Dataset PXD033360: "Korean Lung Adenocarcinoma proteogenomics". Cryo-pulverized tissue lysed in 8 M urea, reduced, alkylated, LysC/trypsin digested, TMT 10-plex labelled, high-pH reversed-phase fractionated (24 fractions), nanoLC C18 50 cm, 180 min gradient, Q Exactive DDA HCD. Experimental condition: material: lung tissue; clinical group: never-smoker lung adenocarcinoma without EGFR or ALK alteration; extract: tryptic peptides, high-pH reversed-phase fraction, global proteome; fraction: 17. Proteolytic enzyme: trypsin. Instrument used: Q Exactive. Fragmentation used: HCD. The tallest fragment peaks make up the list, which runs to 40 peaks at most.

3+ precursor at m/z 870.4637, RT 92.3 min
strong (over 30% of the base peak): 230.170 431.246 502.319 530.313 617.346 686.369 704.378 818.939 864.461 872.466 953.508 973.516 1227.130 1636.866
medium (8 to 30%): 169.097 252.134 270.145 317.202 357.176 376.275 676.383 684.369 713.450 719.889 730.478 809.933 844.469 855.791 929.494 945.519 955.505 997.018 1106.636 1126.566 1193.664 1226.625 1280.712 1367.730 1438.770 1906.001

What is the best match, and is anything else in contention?
(+229.16)-SNVSSPATPTASSSSSTTPTRK(+229.16) 0.99

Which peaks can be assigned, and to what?
376.275 -> y1 | 730.478 -> y4 | 1106.636 -> y8 | 1193.664 -> y9 | 1367.730 -> y11 | 684.369 -> y11^2 | 1438.770 -> y12 | 719.889 -> y12^2 | 1636.866 -> y14 | 818.939 -> y14^2 | 1906.001 -> y17 | 953.508 -> y17^2 | 997.018 -> y18^2 | 317.202 -> b1 | 431.246 -> b2 | 530.313 -> b3 | 617.346 -> b4 | 704.378 -> b5 | 872.466 -> b7 | 973.516 -> b8 | 713.450 -> y4-NH3 | 809.933 -> y14-H2O^2 | 686.369 -> b5-H2O | 955.505 -> b8-H2O | 502.319 -> a3 | 676.383 -> a5 | 844.469 -> a7 | 945.519 -> a8 | 864.461 -> prec-H2O^3 | 169.097 -> int. PA | 252.134 -> int. PAT-H2O | 270.145 -> int. PAT | 357.176 -> int. SPAT | 230.170 -> whole tag

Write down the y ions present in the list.
y1, y4, y8, y9, y11, y12, y14, y17 and y18.

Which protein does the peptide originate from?
TP53-binding protein 1 (TP53BP1, Q12888), residues 1631 to 1652.